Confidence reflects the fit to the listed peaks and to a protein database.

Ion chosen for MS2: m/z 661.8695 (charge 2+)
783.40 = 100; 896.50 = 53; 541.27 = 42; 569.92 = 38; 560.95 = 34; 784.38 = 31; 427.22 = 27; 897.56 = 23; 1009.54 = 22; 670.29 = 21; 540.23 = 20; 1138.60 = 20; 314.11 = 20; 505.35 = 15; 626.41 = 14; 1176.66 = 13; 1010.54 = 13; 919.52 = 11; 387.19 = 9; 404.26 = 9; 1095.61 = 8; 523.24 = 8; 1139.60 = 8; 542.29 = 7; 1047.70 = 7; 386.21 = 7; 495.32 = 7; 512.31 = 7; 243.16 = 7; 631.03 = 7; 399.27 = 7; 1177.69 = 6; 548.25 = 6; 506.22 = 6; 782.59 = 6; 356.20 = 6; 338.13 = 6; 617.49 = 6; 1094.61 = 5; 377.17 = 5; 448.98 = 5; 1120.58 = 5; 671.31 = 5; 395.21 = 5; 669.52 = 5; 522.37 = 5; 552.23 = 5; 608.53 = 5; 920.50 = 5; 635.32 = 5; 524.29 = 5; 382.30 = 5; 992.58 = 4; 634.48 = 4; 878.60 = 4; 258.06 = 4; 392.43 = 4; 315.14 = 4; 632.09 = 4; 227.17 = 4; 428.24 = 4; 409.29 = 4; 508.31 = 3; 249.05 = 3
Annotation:
- y2-H2O, 258.06
- b3, 314.11
- y3-H2O, 386.21
- y3-NH3, 387.19
- a4, 399.27
- y3, 404.26
- b4-H2O, 409.29
- b4, 427.22
- b4 iso1, 428.24
- y8^2, 505.35
- a5, 512.31
- b5-H2O, 522.37
- y4-H2O, 523.24
- b5, 540.23
- y4, 541.27
- y4 iso1, 542.29
- y9-H2O^2, 560.95
- y9^2, 569.92
- y10^2, 626.41
- b6-H2O, 635.32
- y5, 670.29
- y5 iso1, 671.31
- b7, 782.59
- y6, 783.40
- y6 iso1, 784.38
- y7, 896.50
- y7 iso1, 897.56
- b8, 919.52
- b8 iso1, 920.50
- y8-NH3, 992.58
- y8, 1009.54
- y8 iso1, 1010.54
- b9, 1047.70
- y9-H2O, 1120.58
- y9, 1138.60
- y9 iso1, 1139.60
- b10, 1176.66
- b10 iso1, 1177.69
Peptide candidates:
  AIELLLEHQEK [99%]
Modified residues: none
Chemical formula: C59H99N15O19
Calculated mass: 1321.7242 Da
Precursor mass error: +0.2 ppm
Bond coverage: 10 of 10
Source protein: Asparagine--tRNA ligase (asnS, Q600N9)
Position in protein: 298-308
Observed mass: 1321.724 Da
Order not shown by the fragments: none

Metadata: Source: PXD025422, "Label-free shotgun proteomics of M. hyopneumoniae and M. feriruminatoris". The study covers Mesomycoplasma hyopneumoniae 232 and Mycoplasma feriruminatoris. Conditions of this sample: strain: 232; material: cells; medium: Hayflick medium without glucose with 0.5% sodium pyruvate; time: 48 h growth. The proteins were cleaved with trypsin. The spectra come from LTQ Orbitrap Velos, and fragmentation was by CID. The fragment scans are low resolution (about ±0.5 m/z).